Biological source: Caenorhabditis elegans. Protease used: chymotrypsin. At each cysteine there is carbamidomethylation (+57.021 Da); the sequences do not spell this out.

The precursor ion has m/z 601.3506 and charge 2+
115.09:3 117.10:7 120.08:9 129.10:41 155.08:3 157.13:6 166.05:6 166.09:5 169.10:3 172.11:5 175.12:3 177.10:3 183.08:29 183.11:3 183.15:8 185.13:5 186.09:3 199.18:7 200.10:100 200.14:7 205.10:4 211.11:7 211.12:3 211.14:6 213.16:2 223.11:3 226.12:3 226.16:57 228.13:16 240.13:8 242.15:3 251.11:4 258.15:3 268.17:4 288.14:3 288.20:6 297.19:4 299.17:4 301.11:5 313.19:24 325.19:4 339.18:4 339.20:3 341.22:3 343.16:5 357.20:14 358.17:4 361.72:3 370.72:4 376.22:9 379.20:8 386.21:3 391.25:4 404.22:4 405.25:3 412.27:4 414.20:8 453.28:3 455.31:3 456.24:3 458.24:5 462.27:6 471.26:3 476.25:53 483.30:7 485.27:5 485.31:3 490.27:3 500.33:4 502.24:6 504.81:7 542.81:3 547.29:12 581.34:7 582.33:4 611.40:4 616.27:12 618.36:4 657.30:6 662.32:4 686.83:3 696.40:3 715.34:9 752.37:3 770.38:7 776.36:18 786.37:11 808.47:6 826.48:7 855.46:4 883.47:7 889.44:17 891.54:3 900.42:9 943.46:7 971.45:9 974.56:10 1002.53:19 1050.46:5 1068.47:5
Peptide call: VQKEVKNPLF, probable
Calculated monoisotopic mass: 1200.6867 Da | Mass error: -0.0 ppm | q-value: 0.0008 | Organism: Caenorhabditis elegans | Measured neutral mass: 1200.687 Da | Cleavage: one end was not made by the enzyme | Stretches of unproven order: V1-Q2, K3-E4
Fragment ions: b2 at 228.13, y8 at 974.56, y3 at 376.22, immonium F at 120.08, b2-NH3 at 211.11, a2 at 200.14, b7 at 826.48, b7-H2O at 808.47, b8 2+ at 462.27, y1 at 166.09, b4 at 485.27, y5 at 618.36, y4 at 490.27, b3-NH3 at 339.20, y9-H2O 2+ at 542.81